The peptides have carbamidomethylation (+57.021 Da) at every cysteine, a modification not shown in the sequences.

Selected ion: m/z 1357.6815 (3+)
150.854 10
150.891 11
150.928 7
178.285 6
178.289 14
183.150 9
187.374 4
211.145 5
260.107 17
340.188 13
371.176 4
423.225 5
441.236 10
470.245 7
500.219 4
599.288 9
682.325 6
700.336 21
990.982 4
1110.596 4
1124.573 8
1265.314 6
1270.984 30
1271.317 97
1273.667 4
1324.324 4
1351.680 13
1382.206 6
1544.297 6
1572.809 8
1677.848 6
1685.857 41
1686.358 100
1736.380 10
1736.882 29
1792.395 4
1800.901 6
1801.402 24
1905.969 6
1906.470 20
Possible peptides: {"VCPIETPEGPNIGLINSLSVYAQTNEYGFLETPYRK via the M+1 peak": "fairly high"}
Elemental formula: C183H281N45O58S; Calculated monoisotopic mass: 4069.0143 Da; Source protein: DNA-directed RNA polymerase subunit beta (rpoB, P0A8V4); Stretches of unproven order: P3-I4, P7-E8, P10-I12, G13-E26, G28-K36
Marked peaks:
| m/z | ion |
|---|---|
| 260.107 | b2 |
| 340.188 | internal-PIE |
| 371.176 | internal-CPI |
| 441.236 | internal-PIET |
| 470.245 | b4 |
| 500.219 | internal-CPIE |
| 599.288 | b5 |
| 682.325 | b6-H2O |
| 700.336 | b6 |
| 1110.596 | y9 |
| 1270.984 | y34+++ |
| 1271.317 | y34+++ 13C |
| 1273.667 | y10 |
| 1324.324 | y35+++ |
| 1351.680 | precursor-NH3+++ |
| 1382.206 | y24++ |
| 1544.297 | y27++ |
| 1572.809 | y28++ |
| 1685.857 | y30++ |
| 1686.358 | y30++ 13C |
| 1736.380 | y31++ |
| 1736.882 | y31++ 13C |
| 1792.395 | y32-NH3++ |
| 1800.901 | y32++ |
| 1801.402 | y32++ 13C |
| 1905.969 | y34++ |
| 1906.470 | y34++ 13C |

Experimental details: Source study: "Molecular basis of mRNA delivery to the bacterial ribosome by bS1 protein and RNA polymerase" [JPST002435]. The sample originates from Escherichia coli. Conditions of this sample: fraction: peptide SEC fraction 6. Enzyme used for proteolysis: trypsin. For these measurements the instrument was Orbitrap Fusion Lumos and fragmentation was done by HCD.